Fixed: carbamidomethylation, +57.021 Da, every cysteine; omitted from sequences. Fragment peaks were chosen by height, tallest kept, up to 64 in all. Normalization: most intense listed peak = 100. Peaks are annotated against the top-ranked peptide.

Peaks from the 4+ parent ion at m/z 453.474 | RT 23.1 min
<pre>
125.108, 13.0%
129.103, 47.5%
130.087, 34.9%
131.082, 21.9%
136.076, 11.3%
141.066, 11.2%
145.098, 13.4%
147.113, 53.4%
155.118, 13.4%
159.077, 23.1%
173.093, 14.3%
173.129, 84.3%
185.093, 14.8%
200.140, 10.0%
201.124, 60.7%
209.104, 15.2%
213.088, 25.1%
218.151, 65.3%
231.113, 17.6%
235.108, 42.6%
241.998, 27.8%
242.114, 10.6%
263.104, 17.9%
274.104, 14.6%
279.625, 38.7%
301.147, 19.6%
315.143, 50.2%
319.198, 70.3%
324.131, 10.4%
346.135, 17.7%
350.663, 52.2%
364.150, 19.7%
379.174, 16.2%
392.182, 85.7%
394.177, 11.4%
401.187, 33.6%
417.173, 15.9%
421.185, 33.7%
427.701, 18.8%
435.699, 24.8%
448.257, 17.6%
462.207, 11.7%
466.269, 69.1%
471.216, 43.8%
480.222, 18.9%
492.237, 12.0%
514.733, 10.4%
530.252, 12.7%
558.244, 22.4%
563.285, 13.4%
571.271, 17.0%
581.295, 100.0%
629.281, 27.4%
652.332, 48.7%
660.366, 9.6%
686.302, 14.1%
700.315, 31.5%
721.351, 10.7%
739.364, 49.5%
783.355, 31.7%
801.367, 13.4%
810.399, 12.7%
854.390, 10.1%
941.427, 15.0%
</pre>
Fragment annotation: y1-H2O at 129.103 | y1-NH3 at 130.087 | y1 at 147.113 | a2 at 173.129 | y2-H2O at 200.140 | b2 at 201.124 | y2 at 218.151 | int. SAD at 274.104 | y3 at 319.198 | int. DAH at 324.131 | int. DFT at 364.150 | int. PDAH at 421.185 | y4-H2O at 448.257 | y4 at 466.269 | b10-H2O^2 at 492.237 | int. PDAHH at 558.244 | y5-H2O at 563.285 | b12-H2O^2 at 571.271 | y5 at 581.295 | int. PDAHHA at 629.281 | y6 at 652.332 | y7-H2O at 721.351 | y7 at 739.364 | y8 at 810.399
Candidate: LSPDAHHAATASADFTAK 0.99
Modifications: none; Molecular formula: C78H119N23O27; Explained intensity: 50%; Bond coverage: 9 of 17; Source protein: Serine-threonine kinase receptor-associated protein (FUG_LOCUS220957, A0A2H3G5K8); Location: 77-94; Organism: Gibberella zeae; Precursor neutral mass: 1809.867 Da

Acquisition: Source organism: Fusarium graminearum. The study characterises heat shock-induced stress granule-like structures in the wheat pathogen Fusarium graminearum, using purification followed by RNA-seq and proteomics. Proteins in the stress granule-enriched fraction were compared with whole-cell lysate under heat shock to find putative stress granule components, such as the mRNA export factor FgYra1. Sample conditions: extract: stress granule-enriched fraction. The protease used was trypsin. Data acquired on Q Exactive.